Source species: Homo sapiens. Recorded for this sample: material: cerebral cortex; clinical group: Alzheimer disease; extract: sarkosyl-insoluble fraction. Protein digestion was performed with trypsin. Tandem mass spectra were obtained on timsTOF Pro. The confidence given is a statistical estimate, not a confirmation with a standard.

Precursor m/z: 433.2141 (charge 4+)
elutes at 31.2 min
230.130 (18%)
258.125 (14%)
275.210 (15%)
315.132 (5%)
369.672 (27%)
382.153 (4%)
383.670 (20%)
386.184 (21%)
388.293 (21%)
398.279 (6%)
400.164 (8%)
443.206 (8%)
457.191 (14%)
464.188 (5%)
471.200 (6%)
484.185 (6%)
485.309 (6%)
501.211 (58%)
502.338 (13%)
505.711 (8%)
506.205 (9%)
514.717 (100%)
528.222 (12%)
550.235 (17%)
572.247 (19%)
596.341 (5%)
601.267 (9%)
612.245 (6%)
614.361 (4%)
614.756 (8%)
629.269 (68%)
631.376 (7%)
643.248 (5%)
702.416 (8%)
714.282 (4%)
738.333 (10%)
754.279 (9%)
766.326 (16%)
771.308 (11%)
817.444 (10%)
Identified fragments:
514.717  b9++
629.269  b6
501.211  b4
386.184  b3-H2O
388.293  y3
383.670  b7++
572.247  b5
550.235  b10++
766.326  b7
275.210  y2
258.125  b2-H2O
502.338  y4
738.333  a7
817.444  y7
506.205  b9-NH3++
505.711  b9-H2O++
702.416  y6
400.164  internal HFD
614.756  b11++
631.376  y5
612.245  b6-NH3
484.185  b4-NH3
485.309  y4-NH3
471.200  internal HFDA
315.132  internal AEN
Candidates, best first:
1) QFQD(-18.01)AGHFDAENIKK, probability 80%
2) another sequence or form, probability 20%
Neutral mass: 1728.827 Da